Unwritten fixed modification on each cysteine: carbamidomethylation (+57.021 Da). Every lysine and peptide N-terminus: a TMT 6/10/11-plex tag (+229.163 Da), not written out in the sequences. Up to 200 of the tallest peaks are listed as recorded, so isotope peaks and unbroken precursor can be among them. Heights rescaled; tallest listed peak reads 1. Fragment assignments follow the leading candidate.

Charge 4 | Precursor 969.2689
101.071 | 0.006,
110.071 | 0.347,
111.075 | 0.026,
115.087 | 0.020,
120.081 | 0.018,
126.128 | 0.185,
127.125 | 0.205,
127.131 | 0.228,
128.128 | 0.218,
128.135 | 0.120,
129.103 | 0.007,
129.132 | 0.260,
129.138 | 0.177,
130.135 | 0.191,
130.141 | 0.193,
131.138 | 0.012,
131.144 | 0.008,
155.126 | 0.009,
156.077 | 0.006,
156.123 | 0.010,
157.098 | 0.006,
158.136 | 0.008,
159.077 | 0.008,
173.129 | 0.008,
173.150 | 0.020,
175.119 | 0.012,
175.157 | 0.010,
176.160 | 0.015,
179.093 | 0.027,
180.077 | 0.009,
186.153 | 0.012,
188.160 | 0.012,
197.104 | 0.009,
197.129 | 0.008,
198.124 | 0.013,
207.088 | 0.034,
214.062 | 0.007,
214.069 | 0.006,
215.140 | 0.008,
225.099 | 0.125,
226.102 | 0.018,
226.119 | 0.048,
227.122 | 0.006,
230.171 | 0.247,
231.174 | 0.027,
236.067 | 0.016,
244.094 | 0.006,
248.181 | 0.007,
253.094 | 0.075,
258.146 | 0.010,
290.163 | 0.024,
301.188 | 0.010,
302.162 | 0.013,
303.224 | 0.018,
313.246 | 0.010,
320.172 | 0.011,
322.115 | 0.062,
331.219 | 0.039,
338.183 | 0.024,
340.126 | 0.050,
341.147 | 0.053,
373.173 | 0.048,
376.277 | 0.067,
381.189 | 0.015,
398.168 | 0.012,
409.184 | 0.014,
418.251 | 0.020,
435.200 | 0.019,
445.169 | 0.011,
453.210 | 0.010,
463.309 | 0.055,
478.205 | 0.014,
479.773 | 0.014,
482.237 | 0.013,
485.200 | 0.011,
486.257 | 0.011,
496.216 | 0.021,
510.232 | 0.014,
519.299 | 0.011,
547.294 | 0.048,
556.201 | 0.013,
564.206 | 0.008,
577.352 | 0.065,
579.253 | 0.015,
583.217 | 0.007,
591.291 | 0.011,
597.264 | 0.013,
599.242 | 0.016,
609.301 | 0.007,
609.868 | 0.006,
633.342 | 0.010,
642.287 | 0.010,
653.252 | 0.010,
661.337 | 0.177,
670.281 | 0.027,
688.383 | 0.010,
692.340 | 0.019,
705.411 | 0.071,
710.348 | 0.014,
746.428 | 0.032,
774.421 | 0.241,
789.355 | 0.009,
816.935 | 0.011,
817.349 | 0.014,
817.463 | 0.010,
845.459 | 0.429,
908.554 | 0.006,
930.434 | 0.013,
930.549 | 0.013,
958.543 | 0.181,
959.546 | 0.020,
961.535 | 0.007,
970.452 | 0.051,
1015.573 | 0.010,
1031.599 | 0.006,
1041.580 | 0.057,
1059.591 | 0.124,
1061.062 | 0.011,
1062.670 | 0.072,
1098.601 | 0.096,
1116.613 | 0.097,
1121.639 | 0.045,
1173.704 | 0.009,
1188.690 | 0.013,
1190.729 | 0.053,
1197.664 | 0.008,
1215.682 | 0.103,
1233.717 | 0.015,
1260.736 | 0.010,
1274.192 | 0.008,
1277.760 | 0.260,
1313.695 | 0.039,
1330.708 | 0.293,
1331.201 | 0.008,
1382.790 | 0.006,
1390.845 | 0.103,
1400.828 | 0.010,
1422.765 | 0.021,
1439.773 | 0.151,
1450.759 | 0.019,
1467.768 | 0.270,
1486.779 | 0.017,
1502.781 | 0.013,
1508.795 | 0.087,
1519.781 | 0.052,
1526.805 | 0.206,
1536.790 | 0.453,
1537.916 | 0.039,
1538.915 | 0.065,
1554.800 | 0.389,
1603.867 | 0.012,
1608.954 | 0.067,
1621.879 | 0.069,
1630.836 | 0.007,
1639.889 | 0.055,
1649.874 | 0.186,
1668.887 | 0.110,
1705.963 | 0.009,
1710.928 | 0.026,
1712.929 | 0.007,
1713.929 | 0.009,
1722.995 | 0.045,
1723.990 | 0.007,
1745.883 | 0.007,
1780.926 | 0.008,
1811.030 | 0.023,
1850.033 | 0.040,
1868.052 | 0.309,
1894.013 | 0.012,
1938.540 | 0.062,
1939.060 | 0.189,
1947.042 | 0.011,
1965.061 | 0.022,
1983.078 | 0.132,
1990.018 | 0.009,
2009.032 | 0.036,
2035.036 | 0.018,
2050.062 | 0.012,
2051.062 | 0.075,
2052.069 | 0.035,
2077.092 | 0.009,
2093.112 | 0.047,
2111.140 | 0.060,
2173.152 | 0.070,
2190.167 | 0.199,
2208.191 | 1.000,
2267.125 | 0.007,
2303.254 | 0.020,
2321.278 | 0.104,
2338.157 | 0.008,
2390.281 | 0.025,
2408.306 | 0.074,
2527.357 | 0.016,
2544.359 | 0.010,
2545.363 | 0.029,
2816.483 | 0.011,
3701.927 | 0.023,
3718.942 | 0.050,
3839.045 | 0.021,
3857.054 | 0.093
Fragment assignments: 376.277 y1 | 463.309 y2 | 577.352 y3 | 705.411 y4 | 1062.670 y5 | 1190.729 y6 | 1277.760 y7 | 1390.845 y8 | 1537.916 y9 | 1608.954 y10 | 1722.995 y11 | 2544.359 y19 | 331.219 b1 | 418.251 b2 | 547.294 b3 | 661.337 b4 | 774.421 b5 | 845.459 b6 | 958.543 b7 | 1059.591 b8 | 1116.613 b9 | 1215.682 b10 | 1330.708 b11 | 1467.768 b12 | 1554.800 b13 | 688.383 y4-17 | 1173.704 y6-17 | 1260.736 y7-17 | 1705.963 y11-17 | 1850.033 y13-17 | 1965.061 y14-17 | 2093.112 y15-17 | 2190.167 y16-17 | 2303.254 y17-17 | 2390.281 y18-17 | 2527.357 y19-17 | 1041.580 b8-18 | 1098.601 b9-18 | 1197.664 b10-18 | 1536.790 b13-18 | 1649.874 b14-18 | 1990.018 b17-18 | 303.224 a1 | 519.299 a3 | 633.342 a4 | 746.428 a5 | 817.463 a6 | 930.549 a7 | 1031.599 a8 | 1439.773 a12 | 1526.805 a13 | 129.103 internal GV-28 | 157.098 internal GV | 159.077 internal TG | 197.104 internal HS-28 | 197.129 internal LT-18 | 198.124 internal PQ-28 | 207.088 internal HS-18 | 215.140 internal LT | 225.099 internal HS | 226.119 internal PQ | 244.094 internal EN | 253.094 internal DH | 258.146 internal TGV | 320.172 internal HSL-18 | 322.115 internal DHS-18 | 338.183 internal HSL | 340.126 internal DHS | 341.147 internal PQD | 373.173 internal TGVD | 398.168 internal PQDG | 409.184 internal GVDH | 453.210 internal DHSL | 485.200 internal PQDGS | 599.242 internal PQDGSN | 101.071 immonium Q | 110.071 immonium H | 120.081 immonium F | 230.171 whole tag | 126.128 reporter | 127.125 reporter | 127.131 reporter | 128.128 reporter | 128.135 reporter | 129.132 reporter | 129.138 reporter | 130.135 reporter | 130.141 reporter | 131.138 reporter | 131.144 reporter | 111.075 immonium H iso1 | 226.102 internal HS iso1 | 227.122 internal PQ iso1 | 231.174 whole tag iso1 | 959.546 b7 iso1 | 1538.915 y9 iso1 | 1723.990 y11 iso1 | 2545.363 y19 iso1
Top hit: TSENLALTGVDHSLPQDGSNAFISQKQNSK (99%)
Mods: only the fixed ones
Bond coverage: 24 of 29
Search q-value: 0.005
Protein: Cyclin-T1 (CCNT1, O60563)
Protein positions: 351-380
Taxon: Homo sapiens
Neutral mass: 3873.046 Da

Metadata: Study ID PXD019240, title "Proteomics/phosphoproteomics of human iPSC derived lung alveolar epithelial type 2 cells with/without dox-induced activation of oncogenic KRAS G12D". The sample was obtained from Homo sapiens. Protease for the digest: trypsin. The mass spectrometer used for acquisition was Q Exactive HF-X. Fragments with a clear isotope pattern were recalculated as singly charged ions.